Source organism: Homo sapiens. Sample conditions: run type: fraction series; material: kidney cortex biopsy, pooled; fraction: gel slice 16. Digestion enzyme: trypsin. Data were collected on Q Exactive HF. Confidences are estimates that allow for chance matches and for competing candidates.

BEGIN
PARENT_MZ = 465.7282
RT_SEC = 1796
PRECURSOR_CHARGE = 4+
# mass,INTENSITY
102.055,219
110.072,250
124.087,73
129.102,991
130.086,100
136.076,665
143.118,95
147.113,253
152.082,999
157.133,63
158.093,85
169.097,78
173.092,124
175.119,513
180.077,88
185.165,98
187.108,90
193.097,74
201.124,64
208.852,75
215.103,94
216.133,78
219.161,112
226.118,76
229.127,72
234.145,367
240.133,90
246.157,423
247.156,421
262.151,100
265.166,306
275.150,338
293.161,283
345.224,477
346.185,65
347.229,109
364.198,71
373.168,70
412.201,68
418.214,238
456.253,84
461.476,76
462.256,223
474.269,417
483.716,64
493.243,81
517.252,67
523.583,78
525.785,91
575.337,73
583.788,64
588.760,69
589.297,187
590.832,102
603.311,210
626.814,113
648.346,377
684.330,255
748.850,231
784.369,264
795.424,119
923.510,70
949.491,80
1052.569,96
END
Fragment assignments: 175.12 = y1 +R, 246.16 = y2 +A, 345.22 = y3 +V, 474.27 = y4 +E, 603.31 = y5 +E, 525.79 = y8++ +RKY, 626.81 = y10++ +SD, 418.21 = y10+++, 684.33 = y11++ +D, 748.85 = y12++ +E, 784.37 = y13++ +A, 180.08 = b1 +[+42.0106]-H, 293.16 = b2 +I, 364.20 = b3 +A, 493.24 = b4 +E, 483.72 = b8++, 158.09 = y1-NH3, 229.13 = y2-NH3, 456.25 = y4-H2O, 275.15 = b2-H2O, 346.19 = b3-H2O, 152.08 = a1, 265.17 = a2, 461.48 = precursor-NH3++++, 102.06 = imm. E, 110.07 = imm. H, 136.08 = imm. Y
Interpretation: [+42.0106]-HIAEDSDRKYEEVAR (0.85)
Modifications: acetylation on the N-terminus; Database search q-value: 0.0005; Source protein: Tropomyosin beta chain (TPM2, P07951); Residues the ladder does not order: S6-D7, K9-Y10